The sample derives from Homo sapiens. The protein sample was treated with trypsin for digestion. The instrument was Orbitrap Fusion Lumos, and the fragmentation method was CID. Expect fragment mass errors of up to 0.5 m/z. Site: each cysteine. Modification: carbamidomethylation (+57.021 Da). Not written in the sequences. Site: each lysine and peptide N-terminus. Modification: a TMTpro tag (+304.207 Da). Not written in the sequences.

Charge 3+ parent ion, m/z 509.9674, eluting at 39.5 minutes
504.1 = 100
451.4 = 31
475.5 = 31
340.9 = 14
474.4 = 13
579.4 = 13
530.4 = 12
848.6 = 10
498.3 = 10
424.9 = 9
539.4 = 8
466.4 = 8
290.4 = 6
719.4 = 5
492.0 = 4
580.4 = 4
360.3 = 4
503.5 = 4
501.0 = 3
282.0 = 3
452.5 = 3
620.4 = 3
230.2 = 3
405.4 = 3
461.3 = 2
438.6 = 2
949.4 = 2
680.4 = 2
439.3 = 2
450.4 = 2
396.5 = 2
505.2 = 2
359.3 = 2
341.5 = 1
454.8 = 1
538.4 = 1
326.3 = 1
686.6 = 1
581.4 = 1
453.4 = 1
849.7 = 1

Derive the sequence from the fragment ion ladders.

Converting the precursor at m/z 509.9674 (3+) to neutral mass gives 1526.880 Da.

y series, read from the C-terminus, beginning at water plus a proton (19.018):
y1 451.4: +432.4 = K(+304.21)
y2 579.4: +128.0 = Q
y3 680.4: +101.0 = T
The gap from the last y ion to the whole peptide (MH+) is 847.5, which corresponds to residues not identified by this step

Take a proton (1.007) as the start and read the b series from the N-terminus:
b? 620.4: +619.4 = a gap that could be E + W, after taking off the terminal +304.21
b? 719.4: +99.0 = V
b? 848.6: +129.2 = E
b? 949.4: +100.8 = T
From the final b ion to the full peptide (MH+, water subtracted): 560.5 = a gap that could be K(+304.21) + Q

These singly charged ions give only part of the sequence: <gap 619.4>VETQK.

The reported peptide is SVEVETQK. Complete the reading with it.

619.4 = (tmtpro)-SVE (calculated 619.350)
Calculated mass 1526.880 Da; observed 1526.880 Da.

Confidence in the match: very high, 98%
Identified fragments:
y2^2 290.4
y3^2 340.9
b4^2 360.3
y4^2 405.4
b5^2 424.9
y1 451.4
y1 M+1 452.5
b6-H2O^2 466.4
b6^2 475.5
precursor-H2O^3 504.1
b7-H2O^2 530.4
b7^2 539.4
y2 579.4
y2 M+1 580.4
b3 620.4
y3 680.4
b4 719.4
b5 848.6
b5 M+1 849.7
b6 949.4